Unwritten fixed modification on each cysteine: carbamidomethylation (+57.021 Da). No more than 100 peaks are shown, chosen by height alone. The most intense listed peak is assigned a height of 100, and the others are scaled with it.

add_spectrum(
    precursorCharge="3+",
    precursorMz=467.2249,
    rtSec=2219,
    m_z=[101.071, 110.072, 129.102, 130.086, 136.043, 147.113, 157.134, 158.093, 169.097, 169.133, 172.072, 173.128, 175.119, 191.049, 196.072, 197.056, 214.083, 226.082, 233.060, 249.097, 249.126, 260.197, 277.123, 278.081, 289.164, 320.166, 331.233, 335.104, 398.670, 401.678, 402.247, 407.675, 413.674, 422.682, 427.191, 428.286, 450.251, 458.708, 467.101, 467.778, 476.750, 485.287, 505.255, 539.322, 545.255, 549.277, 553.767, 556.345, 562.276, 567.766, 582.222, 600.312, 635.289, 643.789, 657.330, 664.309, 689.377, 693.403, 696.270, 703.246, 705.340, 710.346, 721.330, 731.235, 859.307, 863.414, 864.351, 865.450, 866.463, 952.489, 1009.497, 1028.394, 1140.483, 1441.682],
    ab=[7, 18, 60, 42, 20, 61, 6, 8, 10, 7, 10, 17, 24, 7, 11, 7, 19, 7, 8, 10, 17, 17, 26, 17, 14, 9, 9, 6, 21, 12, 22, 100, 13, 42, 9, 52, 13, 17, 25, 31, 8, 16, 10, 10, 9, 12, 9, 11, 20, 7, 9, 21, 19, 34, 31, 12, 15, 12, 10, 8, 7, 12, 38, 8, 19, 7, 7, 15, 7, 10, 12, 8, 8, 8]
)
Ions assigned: y(1)+ +K at 147.113 | y(2)+ +L at 260.197 | y(3)+ +A at 331.233 | y(4)+ +P at 428.286 | y(5)+ +Q at 556.345 | y(6)+ +H at 693.403 | y(8)+ +GD at 865.450 | y(9)+ +S at 952.489 | y(9)++ at 476.750 | y(10)+ +G at 1009.497 | y(10)++ at 505.255 | y(11)++ +N at 562.276 | y(12)++ +M[Dioxidation] at 643.789 | b(2)+ +IM[Dioxidation] at 277.123 | b(11)+ at 1140.483 | y(1)-H2O+ at 129.102 | y(1)-NH3+ at 130.086 | y(5)-NH3+ at 539.322 | y(11)-NH3++ at 553.767 | a(2)+ at 249.126 | int M[Dioxidation]NG at 335.104 | immonium Q at 101.071 | immonium H at 110.072
Peptide candidates:
#1 IM[Dioxidation]NGSGDHQPALK (good)
Modifications: dioxidation on M2
Elemental formula: C57H94N18O21S
Monoisotopic mass: 1398.6562 Da
Error: -2.3 ppm
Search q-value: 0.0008
Species: Saccharomyces cerevisiae

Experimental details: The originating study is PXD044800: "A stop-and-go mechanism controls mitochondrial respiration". The sample analysed here came from Saccharomyces cerevisiae. Proteins were subjected to digestion with trypsin. The peptides were measured on Orbitrap Exploris 480.